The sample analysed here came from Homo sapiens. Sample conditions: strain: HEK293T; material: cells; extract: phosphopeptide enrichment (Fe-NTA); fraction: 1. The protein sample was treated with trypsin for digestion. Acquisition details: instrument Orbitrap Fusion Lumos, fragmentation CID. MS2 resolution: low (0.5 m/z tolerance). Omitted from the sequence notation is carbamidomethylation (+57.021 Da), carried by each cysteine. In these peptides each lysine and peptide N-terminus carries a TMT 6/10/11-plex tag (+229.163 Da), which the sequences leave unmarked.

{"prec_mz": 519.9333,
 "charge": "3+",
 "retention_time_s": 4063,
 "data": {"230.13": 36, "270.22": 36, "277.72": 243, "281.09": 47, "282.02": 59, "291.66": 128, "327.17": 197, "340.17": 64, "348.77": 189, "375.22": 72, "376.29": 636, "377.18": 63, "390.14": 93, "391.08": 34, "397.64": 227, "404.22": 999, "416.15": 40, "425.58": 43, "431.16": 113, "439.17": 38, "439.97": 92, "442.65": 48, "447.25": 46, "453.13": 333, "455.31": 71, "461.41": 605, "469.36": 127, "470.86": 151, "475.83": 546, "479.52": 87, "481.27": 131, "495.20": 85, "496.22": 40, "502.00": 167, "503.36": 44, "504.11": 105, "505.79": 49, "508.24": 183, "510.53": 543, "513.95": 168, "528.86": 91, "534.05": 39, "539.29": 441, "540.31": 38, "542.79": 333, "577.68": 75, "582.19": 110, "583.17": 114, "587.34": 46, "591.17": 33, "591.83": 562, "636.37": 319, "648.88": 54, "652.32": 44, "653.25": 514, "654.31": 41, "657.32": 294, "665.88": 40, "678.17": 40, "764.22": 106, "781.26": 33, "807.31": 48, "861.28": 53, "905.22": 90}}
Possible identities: {"WS[Phospho]PPQNYK": "99%"}
PTMs: phosphorylation on S2
Formula: C64[13C]8H107N14[15N]2O20P
Mass error: -0.9 ppm
Matched intensity: 58%
Cleavages seen: 7 of 7
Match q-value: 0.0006
Organism: Homo sapiens
Observed mass: 1556.778 Da
Fragment matches:
* 327.17 = y3++
* 340.17 = b4-H3PO4++
* 376.29 = y1
* 377.18 = y1 M+1
* 404.22 = b5-H3PO4++
* 416.15 = b1
* 439.97 = y5++
* 453.13 = b5++
* 461.41 = b6-H3PO4++
* 510.53 = b6++
* 513.95 = precursor-H2O+++
* 539.29 = y2
* 540.31 = y2 M+1
* 542.79 = b7-H3PO4++
* 582.19 = b3-H3PO4
* 583.17 = b2
* 591.83 = b7++
* 652.32 = a3
* 653.25 = y3
* 654.31 = y3 M+1
* 781.26 = y4
* 807.31 = b5-H3PO4
* 905.22 = b5